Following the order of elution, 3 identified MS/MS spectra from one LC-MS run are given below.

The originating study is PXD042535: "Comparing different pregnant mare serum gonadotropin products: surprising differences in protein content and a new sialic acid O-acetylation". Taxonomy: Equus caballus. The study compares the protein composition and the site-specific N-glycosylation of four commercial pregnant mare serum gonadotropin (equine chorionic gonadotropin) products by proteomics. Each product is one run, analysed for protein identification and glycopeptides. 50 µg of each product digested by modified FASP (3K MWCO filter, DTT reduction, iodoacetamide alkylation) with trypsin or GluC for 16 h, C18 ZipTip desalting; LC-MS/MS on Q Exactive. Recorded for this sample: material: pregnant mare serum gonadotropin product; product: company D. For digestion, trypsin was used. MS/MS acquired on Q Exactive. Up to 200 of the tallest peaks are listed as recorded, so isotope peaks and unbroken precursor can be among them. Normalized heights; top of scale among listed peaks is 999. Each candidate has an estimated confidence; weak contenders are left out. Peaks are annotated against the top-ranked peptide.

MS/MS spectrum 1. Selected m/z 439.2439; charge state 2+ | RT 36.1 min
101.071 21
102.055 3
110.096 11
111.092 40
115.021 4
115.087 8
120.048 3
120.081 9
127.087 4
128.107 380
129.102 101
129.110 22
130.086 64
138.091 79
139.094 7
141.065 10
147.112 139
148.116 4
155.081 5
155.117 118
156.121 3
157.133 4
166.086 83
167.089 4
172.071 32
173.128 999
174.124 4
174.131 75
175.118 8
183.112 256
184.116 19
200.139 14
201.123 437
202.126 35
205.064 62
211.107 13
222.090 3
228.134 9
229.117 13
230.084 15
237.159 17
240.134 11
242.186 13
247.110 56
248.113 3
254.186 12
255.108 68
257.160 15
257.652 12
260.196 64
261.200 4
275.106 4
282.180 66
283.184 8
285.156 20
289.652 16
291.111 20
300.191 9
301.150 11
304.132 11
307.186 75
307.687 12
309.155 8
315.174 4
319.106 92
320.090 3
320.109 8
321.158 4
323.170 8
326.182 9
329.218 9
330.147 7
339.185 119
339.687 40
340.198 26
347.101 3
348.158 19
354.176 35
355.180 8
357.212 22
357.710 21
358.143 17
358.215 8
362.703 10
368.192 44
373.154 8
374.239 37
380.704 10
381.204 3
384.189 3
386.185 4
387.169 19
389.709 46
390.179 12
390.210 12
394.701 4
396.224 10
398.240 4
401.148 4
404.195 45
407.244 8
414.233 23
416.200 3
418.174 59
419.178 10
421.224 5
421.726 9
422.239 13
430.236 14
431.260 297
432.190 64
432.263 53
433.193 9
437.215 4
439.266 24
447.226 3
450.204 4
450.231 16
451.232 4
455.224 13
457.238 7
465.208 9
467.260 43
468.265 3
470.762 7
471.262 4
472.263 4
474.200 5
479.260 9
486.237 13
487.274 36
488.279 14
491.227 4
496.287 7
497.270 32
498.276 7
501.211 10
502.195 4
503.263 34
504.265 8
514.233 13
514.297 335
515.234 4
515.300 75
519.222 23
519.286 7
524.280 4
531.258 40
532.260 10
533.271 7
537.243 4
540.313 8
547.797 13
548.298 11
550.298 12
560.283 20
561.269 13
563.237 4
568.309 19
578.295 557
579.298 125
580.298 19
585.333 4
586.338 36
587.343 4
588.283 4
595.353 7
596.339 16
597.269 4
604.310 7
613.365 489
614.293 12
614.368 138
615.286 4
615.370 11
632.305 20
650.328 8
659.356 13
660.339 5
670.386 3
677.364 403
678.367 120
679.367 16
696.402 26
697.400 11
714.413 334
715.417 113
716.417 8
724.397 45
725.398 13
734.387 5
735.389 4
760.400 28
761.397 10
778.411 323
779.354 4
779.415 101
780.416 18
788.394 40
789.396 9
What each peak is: y1-18 (129.102) | y1-17 (130.086) | y1 (147.112) | y1 M+1 (148.116) | GN internal (172.071) | a2 (173.128) | a2 M+1 (174.131) | b2-18 (183.112) | b2-18 M+1 (184.116) | NI-28 internal (200.139) | b2 (201.123) | b2 M+1 (202.126) | M(+15.99)G internal (205.064) | NI internal (228.134) | y2-18 (242.186) | VM(+15.99) internal (247.110) | VM(+15.99) internal M+1 (248.113) | y5-64^2 (257.652) | y2 (260.196) | y2 M+1 (261.200) | b3-18 (282.180) | b3-18 M+1 (283.184) | GNI internal (285.156) | y5^2 (289.652) | b3 (300.191) | VM(+15.99)G internal (304.132) | y6-64^2 (307.186) | y6-64^2 M+1 (307.687) | M(+15.99)GN internal (319.106) | M(+15.99)GN internal M+1 (320.109) | TVM(+15.99)-18 internal (330.147) | y6^2 (339.185) | y6^2 M+1 (339.687) | TVM(+15.99) internal (348.158) | y3-17 (357.212) | y7-64^2 (357.710) | y7-64^2 M+1 (358.215) | y3 (374.239) | y7-18^2 (380.704) | y7-18^2 M+1 (381.204) | y7^2 (389.709) | y7^2 M+1 (390.210) | parent-64^2 (407.244) | y4-17 (414.233) | VM(+15.99)GN internal (418.174) | VM(+15.99)GN internal M+1 (419.178) | parent-18^2 (430.236) | y4 (431.260) | M(+15.99)GNI internal (432.190) | y4 M+1 (432.263) | M(+15.99)GNI internal M+1 (433.193) | b4 (447.226) | b5-18 (486.237) | y5-64 (514.297) | y5-64 M+1 (515.300) | y5-17 (561.269) | y5 (578.295) | y5 M+1 (579.298) | y5 M+2 (580.298) | y6-64 (613.365) | y6-64 M+1 (614.368) | y6-64 M+2 (615.370) | y6-17 (660.339) | y6 (677.364) | y6 M+1 (678.367) | y6 M+2 (679.367) | y7-64 (714.413) | y7-64 M+1 (715.417) | y7-64 M+2 (716.417) | y7-18 (760.400) | y7-18 M+1 (761.397) | y7 (778.411) | y7 M+1 (779.415) | y7 M+2 (780.416)
Top candidate: VTVM(+15.99)GNIK
ID confidence: high, 99%
Could also be: none
Mass error: -0.7 ppm
Intensity explained: 76%
Bond coverage: 7 of 7
Order taken from the database: none

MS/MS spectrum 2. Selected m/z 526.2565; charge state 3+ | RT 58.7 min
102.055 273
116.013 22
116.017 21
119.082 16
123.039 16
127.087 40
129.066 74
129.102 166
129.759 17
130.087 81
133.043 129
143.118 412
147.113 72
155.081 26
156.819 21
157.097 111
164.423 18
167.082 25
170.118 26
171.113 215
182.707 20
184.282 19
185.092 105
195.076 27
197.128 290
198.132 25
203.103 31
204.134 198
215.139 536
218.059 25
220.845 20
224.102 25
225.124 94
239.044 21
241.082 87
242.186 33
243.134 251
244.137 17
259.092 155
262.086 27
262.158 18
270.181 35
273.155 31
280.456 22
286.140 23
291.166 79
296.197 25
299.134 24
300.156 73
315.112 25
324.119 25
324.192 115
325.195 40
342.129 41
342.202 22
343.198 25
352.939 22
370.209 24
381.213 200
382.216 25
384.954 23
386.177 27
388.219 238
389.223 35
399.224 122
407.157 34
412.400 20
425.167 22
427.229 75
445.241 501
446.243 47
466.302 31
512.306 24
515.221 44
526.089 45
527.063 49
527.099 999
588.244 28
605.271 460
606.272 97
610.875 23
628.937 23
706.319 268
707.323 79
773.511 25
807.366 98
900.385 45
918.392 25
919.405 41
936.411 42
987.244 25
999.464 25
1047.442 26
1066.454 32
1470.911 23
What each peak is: a1 (102.055) | GP-28 internal (127.087) | y1-18 (129.102) | y1-17 (130.087) | immonium C(cam) (133.043) | GI-28 internal (143.118) | y1 (147.113) | GP internal (155.081) | VG internal (157.097) | PS-18 internal (167.082) | GI internal (171.113) | PS internal (185.092) | TT internal (203.103) | y2 (204.134) | a2 (215.139) | C(+57.02)G internal (218.059) | b2-18 (225.124) | EE-18 internal (241.082) | b2 (243.134) | b2 M+1 (244.137) | EE internal (259.092) | TC(+57.02) internal (262.086) | IVG internal (270.181) | y3-18 (273.155) | y3 (291.166) | GPSG internal (299.134) | GIE internal (300.156) | C(+57.02)GP internal (315.112) | b3-18 (324.192) | b3-18 M+1 (325.195) | b3 (342.202) | y4-18 (370.209) | b4-18 (381.213) | b4-18 M+1 (382.216) | y4 (388.219) | y4 M+1 (389.223) | b4 (399.224) | y5-18 (427.229) | y5 (445.241) | y5 M+1 (446.243) | b5 (512.306) | y6-17 (588.244) | y6 (605.271) | y6 M+1 (606.272) | y7 (706.319) | y7 M+1 (707.323) | y8 (807.366) | y9-18 (918.392) | y9 (936.411) | y10-18 (1047.442)
Top candidate: EIVGIEETTC(+57.02)GPSGK
ID confidence: high, 99%
Could also be: none
Mass error: +1.7 ppm
Intensity explained: 71%
Bond coverage: 13 of 14
Order taken from the database: E1-I2

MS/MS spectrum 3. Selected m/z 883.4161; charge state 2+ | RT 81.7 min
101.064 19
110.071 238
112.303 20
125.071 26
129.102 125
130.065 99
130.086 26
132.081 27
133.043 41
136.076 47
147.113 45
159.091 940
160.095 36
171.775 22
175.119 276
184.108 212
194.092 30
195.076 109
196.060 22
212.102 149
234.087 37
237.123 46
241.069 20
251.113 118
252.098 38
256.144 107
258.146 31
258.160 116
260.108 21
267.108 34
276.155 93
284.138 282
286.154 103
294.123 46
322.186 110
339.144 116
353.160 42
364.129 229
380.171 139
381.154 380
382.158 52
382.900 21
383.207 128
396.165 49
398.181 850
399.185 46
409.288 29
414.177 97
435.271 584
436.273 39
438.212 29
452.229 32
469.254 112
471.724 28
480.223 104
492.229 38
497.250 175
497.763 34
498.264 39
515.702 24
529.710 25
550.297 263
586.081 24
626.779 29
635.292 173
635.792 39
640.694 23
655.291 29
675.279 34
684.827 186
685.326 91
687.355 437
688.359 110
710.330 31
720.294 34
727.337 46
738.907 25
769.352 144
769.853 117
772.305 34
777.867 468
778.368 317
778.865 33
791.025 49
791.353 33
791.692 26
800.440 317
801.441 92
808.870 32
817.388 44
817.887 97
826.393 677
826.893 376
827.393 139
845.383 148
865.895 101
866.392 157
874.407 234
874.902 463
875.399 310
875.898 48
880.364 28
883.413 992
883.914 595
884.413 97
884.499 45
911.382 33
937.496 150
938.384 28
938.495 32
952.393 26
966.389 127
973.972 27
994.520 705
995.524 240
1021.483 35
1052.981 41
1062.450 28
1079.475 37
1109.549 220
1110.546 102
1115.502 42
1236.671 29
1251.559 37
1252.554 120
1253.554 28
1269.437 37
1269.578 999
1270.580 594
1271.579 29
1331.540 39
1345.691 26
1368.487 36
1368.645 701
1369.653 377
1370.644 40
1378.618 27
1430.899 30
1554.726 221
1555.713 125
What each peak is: immonium H (110.071) | immonium C(cam) (133.043) | immonium W (159.091) | immonium W M+1 (160.095) | y1 (175.119) | a2 (184.108) | b2-18 (194.092) | b2-17 (195.076) | b2 (212.102) | PW-28 internal (256.144) | WV-28 internal (258.160) | VC(+57.02) internal (260.108) | PW internal (284.138) | WV internal (286.154) | y2 (322.186) | b3-18 (380.171) | b3-17 (381.154) | b3-17 M+1 (382.158) | PWV internal (383.207) | b3 (398.181) | b3 M+1 (399.185) | y3 (435.271) | y3 M+1 (436.273) | y7^2 (469.254) | b4-17 (480.223) | b4 (497.250) | y8^2 (497.763) | y8^2 M+1 (498.264) | y4 (550.297) | y10-17^2 (626.779) | y10^2 (635.292) | y10^2 M+1 (635.792) | y11^2 (684.827) | y11^2 M+1 (685.326) | y5 (687.355) | y5 M+1 (688.359) | y12-17^2 (769.352) | y12-17^2 M+1 (769.853) | b6 (772.305) | y12^2 (777.867) | y12^2 M+1 (778.368) | y12^2 M+2 (778.865) | y6 (800.440) | y6 M+1 (801.441) | y13-18^2 (817.388) | y13^2 (826.393) | y13^2 M+1 (826.893) | y13^2 M+2 (827.393) | parent-18^2 (874.407) | parent-17^2 (874.902) | parent-17^2 M+1 (875.399) | parent-17^2 M+2 (875.898) | parent^2 (883.413) | parent^2 M+1 (883.914) | parent^2 M+2 (884.413) | y7 (937.496) | y7 M+1 (938.495) | b8 (966.389) | y8 (994.520) | y8 M+1 (995.524) | b9-17 (1062.450) | b9 (1079.475) | y9 (1109.549) | y9 M+1 (1110.546) | y10-18 (1251.559) | y10-17 (1252.554) | y10-17 M+1 (1253.554) | y10 (1269.578) | y10 M+1 (1270.580) | y10 M+2 (1271.579) | y11 (1368.645) | y11 M+1 (1369.653) | y12 (1554.726)
Top candidate: NPWVC(+57.02)DGHLHDLFR
ID confidence: high, 99%
Could also be: none
Mass error: +1.2 ppm
Intensity explained: 84%
Bond coverage: 13 of 13
Order taken from the database: none